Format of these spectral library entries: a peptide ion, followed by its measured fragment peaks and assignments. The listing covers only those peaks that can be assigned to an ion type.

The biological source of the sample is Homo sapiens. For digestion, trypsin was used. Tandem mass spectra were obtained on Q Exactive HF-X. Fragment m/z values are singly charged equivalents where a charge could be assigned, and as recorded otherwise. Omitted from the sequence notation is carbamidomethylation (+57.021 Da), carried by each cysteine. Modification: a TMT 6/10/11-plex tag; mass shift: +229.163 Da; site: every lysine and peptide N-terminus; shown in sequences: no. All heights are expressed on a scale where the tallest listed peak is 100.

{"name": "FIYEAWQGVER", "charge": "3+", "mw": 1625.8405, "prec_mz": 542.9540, "mass": [101.0712,102.0552,112.0872,120.0811,136.0762,157.0977,158.0929,159.0922,175.1195,186.0879,229.1192,230.1297,230.1710,258.1246,285.1568,287.1360,293.1144,304.1626,315.1461,349.2449,377.2399,403.2313,443.2258,460.2528,462.3291,490.3242,570.3008,571.2842,588.3120,625.3936,653.3882,754.4367,774.3921,782.4315,825.4752,845.4297,853.4690], "rel": [7,15,3,3,28,4,6,100,32,3,2,3,26,4,3,9,2,7,3,11,46,4,3,51,10,56,11,23,31,7,37,7,13,28,2,3,9], "label": ["immonium Q","immonium E","immonium R-NH3","immonium F","immonium Y","int. GV","y1-NH3","immonium W","y1","int. QG","int. VE","int. AW-CO","whole tag","int. AW","int. QGV","y2-NH3","int. YE","y2","int. WQ","a1","b1","y3","y4-NH3","y4","a2","b2","y5-H2O","y5-NH3","y5","a3","b3","a4","y6","b4","a5","y7","b5"]}
How sure: almost certain

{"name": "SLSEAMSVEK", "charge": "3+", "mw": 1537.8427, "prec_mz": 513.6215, "mass": [102.0551,104.0530,159.1131,187.1081,191.0853,201.0697,201.1237,219.0803,230.1708,244.1581,289.2082,317.2030,376.2766,402.2921,412.2762,430.2873,487.3088,489.3244,499.3094,505.3195,517.3195,604.3885,618.3678,628.3516,646.3625,673.4109,689.4050,691.4194,699.3894,717.3998,820.4454,822.4607,848.4410,917.4625,935.4729], "rel": [9,38,26,5,2,8,4,4,58,4,2,13,68,5,2,17,15,3,12,100,24,21,20,12,100,3,13,27,3,73,2,3,11,16,5], "label": ["immonium E","immonium M","int. SV-CO","int. SV","int. MS-CO","int. MS-H2O","int. LS","int. MS","whole tag","y2-H2O²⁺","a1","b1","y1","a2","b2-H2O","b2","y2-H2O","a3","b3-H2O","y2","b3","y3","a4","b4-H2O","b4","y4-H2O","a5","y4","b5-H2O","b5","a6","y5","b6","b7-H2O","b7"]}
How sure: almost certain